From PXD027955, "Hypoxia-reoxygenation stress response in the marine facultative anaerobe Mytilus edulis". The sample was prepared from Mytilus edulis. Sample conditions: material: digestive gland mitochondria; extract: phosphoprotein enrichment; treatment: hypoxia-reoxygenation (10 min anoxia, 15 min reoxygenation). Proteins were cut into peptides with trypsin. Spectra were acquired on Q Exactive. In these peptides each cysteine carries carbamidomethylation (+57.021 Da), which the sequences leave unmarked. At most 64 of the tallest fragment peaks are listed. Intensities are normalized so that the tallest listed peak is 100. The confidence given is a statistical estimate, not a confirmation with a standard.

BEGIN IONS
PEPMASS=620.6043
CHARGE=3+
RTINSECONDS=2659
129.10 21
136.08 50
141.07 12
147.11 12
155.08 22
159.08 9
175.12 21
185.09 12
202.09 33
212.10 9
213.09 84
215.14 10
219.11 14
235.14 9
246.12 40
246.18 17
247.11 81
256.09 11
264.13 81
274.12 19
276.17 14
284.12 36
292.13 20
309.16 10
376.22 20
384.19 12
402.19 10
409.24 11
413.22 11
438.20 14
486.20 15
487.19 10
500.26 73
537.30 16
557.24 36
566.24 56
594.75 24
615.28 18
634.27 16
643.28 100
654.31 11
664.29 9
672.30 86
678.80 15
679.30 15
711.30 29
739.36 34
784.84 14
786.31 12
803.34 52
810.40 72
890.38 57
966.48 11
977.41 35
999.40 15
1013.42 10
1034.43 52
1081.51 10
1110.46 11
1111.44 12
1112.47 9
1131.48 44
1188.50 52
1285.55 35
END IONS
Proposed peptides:
1) QYPDAPGPGSSMGDSHTR [99%]
Modified residues: none | Formula: C76H114N24O29S | Mass error: +0.3 ppm | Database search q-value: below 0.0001 | Observed mass: 1858.791 Da | Residues whose order the peaks leave open: Q1-Y2, P3-D4
Fragment assignments: 136.08: imm. Y; 155.08: PG internal; 175.12: y1; 185.09: PD-CO internal; 212.10: GPG internal; 213.09: PD internal; 264.13: a2; 274.12: b2-H2O; 276.17: y2; 284.12: PDA internal; 292.13: b2; 309.16: PGPG internal; 413.22: y3; 438.20: PDAPG internal; 486.20: b4-H2O; 487.19: b4-NH3; 500.26: y4; 557.24: b5-H2O; 566.24: y11++; 594.75: y12++; 615.28: y5; 634.27: y13-H2O++; 643.28: y13++; 672.30: b6; 678.80: y14++; 711.30: b7-H2O; 784.84: y16++; 803.34: y7; 890.38: y8; 977.41: y9; 1034.43: y10; 1131.48: y11; 1188.50: b12; 1285.55: y13